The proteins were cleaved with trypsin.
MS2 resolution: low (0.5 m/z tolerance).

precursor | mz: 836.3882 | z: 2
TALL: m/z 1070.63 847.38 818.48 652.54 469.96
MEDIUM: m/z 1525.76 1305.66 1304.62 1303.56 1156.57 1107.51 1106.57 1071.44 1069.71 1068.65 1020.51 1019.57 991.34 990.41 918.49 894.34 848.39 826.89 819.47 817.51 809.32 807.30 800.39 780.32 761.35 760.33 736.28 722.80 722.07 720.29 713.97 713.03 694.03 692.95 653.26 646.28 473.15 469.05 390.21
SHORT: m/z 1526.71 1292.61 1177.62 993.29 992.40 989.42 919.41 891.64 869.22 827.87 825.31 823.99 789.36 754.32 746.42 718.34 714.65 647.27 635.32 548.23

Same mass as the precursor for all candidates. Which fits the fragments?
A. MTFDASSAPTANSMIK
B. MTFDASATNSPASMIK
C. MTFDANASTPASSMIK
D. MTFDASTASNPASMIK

The answer is MTFDASTASNPASMIK, option D. How many b and y ions match? 8 for A, 11 for B, 8 for C and 13 for D.

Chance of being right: 99%
Matched peaks: y6 = 646.28; y7 = 760.33; y8 = 847.38; y9 = 918.49; y10 = 1019.57; y11 = 1106.57; y13 = 1292.61; y14(2+) = 720.29; b6 = 653.26; b7 = 754.32; b8 = 825.31; b15 = 1525.76; b5-18 = 548.23; b6-18 = 635.32; b7-18 = 736.28; b8-18 = 807.30; b9-18 = 894.34; y6 13C = 647.27; y7 13C = 761.35; y8 13C = 848.39; y9 13C = 919.41; y10 13C = 1020.51; y11 13C = 1107.51; b15 13C = 1526.71